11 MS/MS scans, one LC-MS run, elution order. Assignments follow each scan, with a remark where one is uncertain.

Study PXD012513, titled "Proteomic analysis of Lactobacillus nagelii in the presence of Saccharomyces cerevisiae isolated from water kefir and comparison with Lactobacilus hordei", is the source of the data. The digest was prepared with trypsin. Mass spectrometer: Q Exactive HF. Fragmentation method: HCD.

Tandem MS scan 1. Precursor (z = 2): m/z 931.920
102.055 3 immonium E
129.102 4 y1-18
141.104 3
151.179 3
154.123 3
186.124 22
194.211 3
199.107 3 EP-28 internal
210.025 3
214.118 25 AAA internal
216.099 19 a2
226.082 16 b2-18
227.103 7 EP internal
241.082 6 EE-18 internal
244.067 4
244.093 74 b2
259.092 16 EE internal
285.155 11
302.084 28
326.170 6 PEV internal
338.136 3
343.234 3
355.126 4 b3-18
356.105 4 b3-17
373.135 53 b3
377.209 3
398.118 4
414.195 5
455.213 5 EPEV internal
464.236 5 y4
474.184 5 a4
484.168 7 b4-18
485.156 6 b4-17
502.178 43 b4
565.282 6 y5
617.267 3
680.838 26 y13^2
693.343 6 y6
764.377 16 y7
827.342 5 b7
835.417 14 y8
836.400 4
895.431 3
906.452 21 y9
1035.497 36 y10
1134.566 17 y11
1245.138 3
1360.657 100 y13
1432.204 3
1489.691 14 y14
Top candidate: NEEEPEVEAAAQTSTEK at M+1 99%
Mods: none
Formula: C75H120N20O35
Theoretical neutral mass: 1860.8225 Da

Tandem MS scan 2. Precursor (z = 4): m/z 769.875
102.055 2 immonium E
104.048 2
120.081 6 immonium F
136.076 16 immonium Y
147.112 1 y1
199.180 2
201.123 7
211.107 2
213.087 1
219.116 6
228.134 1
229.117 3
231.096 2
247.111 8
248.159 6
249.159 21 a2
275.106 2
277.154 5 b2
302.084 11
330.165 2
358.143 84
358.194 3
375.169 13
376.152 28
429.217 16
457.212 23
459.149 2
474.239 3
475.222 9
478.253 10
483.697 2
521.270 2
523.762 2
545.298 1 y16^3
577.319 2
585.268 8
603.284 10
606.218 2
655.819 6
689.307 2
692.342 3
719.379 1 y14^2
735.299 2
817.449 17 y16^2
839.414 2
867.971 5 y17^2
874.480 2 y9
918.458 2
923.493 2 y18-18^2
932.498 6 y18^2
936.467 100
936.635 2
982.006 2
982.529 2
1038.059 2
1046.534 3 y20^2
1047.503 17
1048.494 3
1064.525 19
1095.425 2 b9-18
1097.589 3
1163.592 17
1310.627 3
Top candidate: YLDDN[Deamidated]NFTEVETPVLHNQAGGAAARPFK at M+1 45% / YLDDNN[Deamidated]FTEVETPVLHNQAGGAAARPFK at M+1 40% / YLDDNNFTEVETPVLHNQAGGAAARPFK at M+2 5%

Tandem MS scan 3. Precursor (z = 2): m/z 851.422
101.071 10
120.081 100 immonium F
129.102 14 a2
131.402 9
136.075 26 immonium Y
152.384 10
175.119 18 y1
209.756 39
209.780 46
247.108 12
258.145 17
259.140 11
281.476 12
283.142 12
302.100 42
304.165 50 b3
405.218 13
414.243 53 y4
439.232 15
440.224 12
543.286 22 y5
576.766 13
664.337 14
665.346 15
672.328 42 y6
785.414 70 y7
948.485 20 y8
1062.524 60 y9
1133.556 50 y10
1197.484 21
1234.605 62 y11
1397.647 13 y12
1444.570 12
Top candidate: VGFYTANYLEEPAAR at M+1 99%
Mods: none
Formula: C78H113N19O24
Theoretical neutral mass: 1699.8206 Da

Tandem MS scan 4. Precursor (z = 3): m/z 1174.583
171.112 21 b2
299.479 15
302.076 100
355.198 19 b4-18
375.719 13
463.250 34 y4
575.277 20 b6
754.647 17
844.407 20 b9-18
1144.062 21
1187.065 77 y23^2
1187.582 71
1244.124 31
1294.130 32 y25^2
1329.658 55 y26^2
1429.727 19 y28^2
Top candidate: VATTSDSSIATISGTSDADEGTHSLVVNQLVTNTK at M+2 60%

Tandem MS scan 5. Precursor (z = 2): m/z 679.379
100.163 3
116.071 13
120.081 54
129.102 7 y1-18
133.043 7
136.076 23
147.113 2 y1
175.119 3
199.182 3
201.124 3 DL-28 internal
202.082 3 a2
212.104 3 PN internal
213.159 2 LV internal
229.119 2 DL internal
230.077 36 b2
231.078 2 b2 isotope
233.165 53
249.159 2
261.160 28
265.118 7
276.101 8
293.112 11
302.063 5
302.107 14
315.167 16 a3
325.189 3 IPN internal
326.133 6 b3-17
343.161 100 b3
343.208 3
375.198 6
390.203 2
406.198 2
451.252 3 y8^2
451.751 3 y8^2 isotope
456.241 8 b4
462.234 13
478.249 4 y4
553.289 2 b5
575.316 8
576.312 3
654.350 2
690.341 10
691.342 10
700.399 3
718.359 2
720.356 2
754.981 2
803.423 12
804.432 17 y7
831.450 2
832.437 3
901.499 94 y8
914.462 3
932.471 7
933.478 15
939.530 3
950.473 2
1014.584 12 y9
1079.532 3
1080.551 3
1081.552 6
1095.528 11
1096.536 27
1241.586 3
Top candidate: NDLIPNLVETTK at M+1 90%
Mods: none
Formula: C59H101N15O21
Theoretical neutral mass: 1355.7296 Da

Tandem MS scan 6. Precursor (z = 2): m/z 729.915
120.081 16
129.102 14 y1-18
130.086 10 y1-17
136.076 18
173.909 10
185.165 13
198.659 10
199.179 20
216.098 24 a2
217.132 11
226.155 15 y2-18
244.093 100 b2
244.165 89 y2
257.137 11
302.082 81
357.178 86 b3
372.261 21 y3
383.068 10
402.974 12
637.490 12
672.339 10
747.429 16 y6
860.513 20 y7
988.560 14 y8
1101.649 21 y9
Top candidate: NEILQLMMIKPK at M+1 99%
Mods: none
Formula: C65H116N16O17S2
Theoretical neutral mass: 1456.8146 Da

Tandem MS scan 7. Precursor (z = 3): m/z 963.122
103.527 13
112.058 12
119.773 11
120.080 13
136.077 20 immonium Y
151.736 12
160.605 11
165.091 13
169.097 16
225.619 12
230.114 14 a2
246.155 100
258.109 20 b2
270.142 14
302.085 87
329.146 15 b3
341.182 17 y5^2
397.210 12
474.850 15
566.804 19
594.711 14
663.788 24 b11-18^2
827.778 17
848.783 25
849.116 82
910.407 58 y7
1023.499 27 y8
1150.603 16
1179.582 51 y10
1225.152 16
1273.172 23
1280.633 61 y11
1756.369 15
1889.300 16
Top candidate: QEAIDEMVHQYYVTGVINDEELYK at M+1 90%
Mods: none
Formula: C128H192N30O44S
Theoretical neutral mass: 2885.3429 Da

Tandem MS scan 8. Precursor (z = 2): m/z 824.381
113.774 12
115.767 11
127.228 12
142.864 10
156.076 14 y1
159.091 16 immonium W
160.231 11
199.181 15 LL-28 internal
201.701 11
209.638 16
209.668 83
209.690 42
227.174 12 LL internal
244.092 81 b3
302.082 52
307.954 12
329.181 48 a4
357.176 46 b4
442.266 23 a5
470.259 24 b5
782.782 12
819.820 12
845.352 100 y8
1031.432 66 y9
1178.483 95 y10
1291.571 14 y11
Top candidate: AGDLLFWGSQGSSWH 90%
Mods: none
Formula: C76H102N20O22
Theoretical neutral mass: 1646.7478 Da

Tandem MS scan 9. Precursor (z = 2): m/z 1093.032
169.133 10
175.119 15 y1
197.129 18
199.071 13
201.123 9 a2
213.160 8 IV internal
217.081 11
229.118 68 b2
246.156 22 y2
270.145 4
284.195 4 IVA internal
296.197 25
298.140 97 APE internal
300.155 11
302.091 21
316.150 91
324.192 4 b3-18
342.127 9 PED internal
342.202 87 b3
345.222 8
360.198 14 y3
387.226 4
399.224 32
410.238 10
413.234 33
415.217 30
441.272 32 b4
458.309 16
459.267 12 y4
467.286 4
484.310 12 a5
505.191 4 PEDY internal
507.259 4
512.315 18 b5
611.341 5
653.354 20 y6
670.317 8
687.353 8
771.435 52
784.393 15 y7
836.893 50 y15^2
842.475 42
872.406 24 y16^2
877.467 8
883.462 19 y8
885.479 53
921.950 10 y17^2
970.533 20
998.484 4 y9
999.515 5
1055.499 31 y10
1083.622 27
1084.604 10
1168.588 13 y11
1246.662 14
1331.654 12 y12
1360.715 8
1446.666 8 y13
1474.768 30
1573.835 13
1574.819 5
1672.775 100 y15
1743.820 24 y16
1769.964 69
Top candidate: VEIVAPEDYLGDVMGHVNAR at M+1 90%
Mods: none
Formula: C95H150N26O31S
Theoretical neutral mass: 2183.0681 Da

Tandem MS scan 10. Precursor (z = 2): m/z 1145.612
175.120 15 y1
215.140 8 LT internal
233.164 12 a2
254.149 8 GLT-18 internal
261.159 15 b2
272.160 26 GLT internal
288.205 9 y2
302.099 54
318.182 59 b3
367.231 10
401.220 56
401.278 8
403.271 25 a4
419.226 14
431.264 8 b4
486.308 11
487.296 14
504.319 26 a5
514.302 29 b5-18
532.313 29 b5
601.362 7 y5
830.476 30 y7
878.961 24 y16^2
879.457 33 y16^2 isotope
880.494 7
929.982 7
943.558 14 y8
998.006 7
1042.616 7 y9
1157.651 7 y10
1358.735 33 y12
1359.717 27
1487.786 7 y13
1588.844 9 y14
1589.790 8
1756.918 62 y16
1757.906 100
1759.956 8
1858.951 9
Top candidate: LFGLTPATESNDVLTQAEILR at M+2 95%
Mods: none
Formula: C101H166N26O34
Theoretical neutral mass: 2287.2060 Da

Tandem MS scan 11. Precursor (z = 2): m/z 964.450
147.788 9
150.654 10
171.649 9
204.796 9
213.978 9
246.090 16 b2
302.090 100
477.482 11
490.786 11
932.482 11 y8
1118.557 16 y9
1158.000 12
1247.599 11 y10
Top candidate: NMASYLEWDAEELTVR at M+1 90%
Mods: none
Formula: C84H127N21O29S
Theoretical neutral mass: 1925.8829 Da